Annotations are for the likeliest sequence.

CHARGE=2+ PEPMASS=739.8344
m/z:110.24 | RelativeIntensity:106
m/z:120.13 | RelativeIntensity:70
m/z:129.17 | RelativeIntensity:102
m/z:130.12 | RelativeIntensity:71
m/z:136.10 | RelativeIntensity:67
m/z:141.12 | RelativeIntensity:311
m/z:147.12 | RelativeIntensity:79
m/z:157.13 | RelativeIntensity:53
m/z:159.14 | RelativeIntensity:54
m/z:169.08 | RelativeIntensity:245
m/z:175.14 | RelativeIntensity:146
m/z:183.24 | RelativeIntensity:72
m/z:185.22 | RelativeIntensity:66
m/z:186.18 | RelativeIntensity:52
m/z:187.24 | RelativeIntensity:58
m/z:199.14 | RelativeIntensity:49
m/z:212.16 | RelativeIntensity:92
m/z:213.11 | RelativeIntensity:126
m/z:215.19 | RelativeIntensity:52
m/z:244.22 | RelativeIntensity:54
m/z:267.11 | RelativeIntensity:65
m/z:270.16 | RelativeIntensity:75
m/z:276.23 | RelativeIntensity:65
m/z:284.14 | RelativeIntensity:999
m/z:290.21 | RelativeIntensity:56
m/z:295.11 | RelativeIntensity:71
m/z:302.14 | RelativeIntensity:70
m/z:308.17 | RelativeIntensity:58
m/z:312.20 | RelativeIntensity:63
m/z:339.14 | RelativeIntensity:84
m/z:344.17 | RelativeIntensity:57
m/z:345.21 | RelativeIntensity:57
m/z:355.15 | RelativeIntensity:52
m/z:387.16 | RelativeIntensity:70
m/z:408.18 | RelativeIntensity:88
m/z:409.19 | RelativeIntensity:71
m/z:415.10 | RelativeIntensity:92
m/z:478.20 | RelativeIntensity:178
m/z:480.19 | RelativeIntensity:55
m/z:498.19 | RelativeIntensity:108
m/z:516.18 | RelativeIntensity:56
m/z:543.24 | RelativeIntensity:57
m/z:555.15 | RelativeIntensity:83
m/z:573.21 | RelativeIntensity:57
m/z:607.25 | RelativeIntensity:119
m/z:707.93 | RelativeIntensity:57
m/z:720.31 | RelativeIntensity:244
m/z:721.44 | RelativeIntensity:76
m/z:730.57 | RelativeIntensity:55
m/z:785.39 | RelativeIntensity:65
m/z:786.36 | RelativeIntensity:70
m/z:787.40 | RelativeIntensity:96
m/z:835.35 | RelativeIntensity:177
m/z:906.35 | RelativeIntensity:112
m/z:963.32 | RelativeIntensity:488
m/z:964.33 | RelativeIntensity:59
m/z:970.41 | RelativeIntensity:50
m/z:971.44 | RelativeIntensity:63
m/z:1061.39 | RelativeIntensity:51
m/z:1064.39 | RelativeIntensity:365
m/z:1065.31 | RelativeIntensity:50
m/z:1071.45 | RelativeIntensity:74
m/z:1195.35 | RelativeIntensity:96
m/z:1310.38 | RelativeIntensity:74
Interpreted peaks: 141.12 is a(2); 157.13 is y(1)-H2O; 169.08 is b(2); 175.14 is y(1); 276.23 is y(2); 284.14 is b(3); 387.16 is a(4); 415.10 is b(4); 478.20 is y(4); 498.19 is b(5)-H2O; 516.18 is b(5); 555.15 is b(6)-H2O; 573.21 is b(6); 607.25 is y(5); 720.31 is y(6); 721.44 is y(6) M+1; 835.35 is y(7); 906.35 is y(8); 963.32 is y(9); 964.33 is y(9) M+1; 1064.39 is y(10); 1065.31 is y(10) M+1; 1195.35 is y(11)
Top hit: (+26)-AADMTGADIEAMTR, fairly high, 85%
Modified residues: an acetaldehyde adduct on the N-terminus | Monoisotopic mass: 1477.6541 Da

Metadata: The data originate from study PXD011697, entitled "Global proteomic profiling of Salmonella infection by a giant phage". Origin (species): Salmonella phage SPN3US. Conditions of this sample: material: cells; medium: M9CA medium with glucose. The protein sample was treated with trypsin for digestion. The instrument used was Orbitrap Fusion Lumos. Low-resolution MS/MS; allow 0.5 m/z on fragment masses.